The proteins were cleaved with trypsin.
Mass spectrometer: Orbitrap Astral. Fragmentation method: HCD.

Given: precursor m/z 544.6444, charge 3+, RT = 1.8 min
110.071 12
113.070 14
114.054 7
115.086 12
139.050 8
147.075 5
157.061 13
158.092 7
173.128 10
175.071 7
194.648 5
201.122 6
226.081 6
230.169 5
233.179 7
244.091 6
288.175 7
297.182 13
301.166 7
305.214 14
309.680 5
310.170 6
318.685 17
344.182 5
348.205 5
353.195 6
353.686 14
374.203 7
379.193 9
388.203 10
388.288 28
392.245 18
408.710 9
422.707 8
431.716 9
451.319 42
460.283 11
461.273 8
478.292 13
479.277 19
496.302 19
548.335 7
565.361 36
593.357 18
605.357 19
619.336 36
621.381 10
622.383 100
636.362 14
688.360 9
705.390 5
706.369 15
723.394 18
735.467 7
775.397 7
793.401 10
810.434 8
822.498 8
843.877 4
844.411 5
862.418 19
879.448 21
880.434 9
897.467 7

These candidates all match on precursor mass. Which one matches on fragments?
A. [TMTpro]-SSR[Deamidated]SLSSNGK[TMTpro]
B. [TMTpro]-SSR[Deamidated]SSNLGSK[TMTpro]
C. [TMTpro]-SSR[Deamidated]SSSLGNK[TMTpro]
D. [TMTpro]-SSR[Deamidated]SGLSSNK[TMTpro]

Result: C, [TMTpro]-SSR[Deamidated]SSSLGNK[TMTpro]. b and y ions matched: 7 for A, 8 for B, 10 for C and 7 for D.

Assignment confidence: highly likely
Fragment ions:
  147.08 SS-CO internal
  157.06 SS-H2O internal
  173.13 SL-CO internal
  175.07 SS internal
  201.12 SL internal
  305.21 tag ion
  309.68 b3-H2O²⁺
  310.17 b3-NH3²⁺
  318.69 b3²⁺
  353.20 b4-H2O²⁺
  353.69 b4-NH3²⁺
  392.25 b1
  451.32 y1
  479.28 b2
  548.34 y2-NH3
  565.36 y2
  605.36 y3-NH3
  619.34 b3-NH3
  622.38 y3
  636.36 b3
  705.39 b4-H2O
  706.37 b4-NH3
  723.39 b4
  735.47 y4
  793.40 b5-NH3
  822.50 y5
  879.45 b6-H2O
  880.43 b6-NH3